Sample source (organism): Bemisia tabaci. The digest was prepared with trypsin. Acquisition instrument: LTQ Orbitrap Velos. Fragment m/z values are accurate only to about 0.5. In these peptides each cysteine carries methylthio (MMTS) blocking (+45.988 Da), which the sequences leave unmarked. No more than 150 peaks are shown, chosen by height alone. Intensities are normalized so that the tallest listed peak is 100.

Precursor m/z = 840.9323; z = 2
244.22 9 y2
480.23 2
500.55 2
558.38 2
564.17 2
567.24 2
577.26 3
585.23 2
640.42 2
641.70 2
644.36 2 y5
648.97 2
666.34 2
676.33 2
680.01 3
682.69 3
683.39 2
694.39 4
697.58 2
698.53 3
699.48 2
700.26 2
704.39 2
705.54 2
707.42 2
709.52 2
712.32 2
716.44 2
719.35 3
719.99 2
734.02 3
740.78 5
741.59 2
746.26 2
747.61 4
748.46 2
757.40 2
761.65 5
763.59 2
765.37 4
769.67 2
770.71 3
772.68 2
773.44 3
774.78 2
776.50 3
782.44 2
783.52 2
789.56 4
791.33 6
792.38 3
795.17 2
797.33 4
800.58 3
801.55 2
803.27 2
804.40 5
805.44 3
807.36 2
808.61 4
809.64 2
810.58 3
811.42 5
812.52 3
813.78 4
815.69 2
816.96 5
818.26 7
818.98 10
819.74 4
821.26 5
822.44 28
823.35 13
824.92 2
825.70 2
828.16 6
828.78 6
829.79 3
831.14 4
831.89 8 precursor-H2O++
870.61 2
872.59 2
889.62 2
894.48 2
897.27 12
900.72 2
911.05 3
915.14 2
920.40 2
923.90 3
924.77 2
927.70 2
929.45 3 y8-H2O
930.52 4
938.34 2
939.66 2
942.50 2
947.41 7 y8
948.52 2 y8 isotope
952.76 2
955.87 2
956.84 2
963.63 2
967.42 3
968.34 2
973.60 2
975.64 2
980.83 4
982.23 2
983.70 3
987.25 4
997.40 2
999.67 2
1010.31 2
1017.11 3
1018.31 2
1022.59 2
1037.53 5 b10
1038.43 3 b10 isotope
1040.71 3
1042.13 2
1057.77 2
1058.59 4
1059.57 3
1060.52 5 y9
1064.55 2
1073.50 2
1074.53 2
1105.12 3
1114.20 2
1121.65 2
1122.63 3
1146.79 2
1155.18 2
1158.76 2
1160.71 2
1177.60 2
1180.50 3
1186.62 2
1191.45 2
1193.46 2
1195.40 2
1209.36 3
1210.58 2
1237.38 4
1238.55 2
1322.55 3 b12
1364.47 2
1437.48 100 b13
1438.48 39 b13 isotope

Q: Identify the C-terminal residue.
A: K = lysine.

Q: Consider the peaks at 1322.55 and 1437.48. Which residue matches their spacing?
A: Observed difference: 114.93. Matching residue: aspartate (D). Residue mass: 115.03.

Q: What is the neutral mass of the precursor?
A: (m/z − 1.00728) × 2 = 1679.850 Da.

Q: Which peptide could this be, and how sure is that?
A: TVTSTMLGVFREDPK
Confidence: secure
Alternatives: none found

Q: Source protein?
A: GTP cyclohydrolase 1 (BEMITA_LOCUS1965, A0A9P0A281), residues 260 to 274 (not unique: other genes encoding it, 1).

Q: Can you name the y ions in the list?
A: y2, y5, y8 and y9.

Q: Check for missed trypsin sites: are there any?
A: The chain stayed uncut after R11, which makes 1.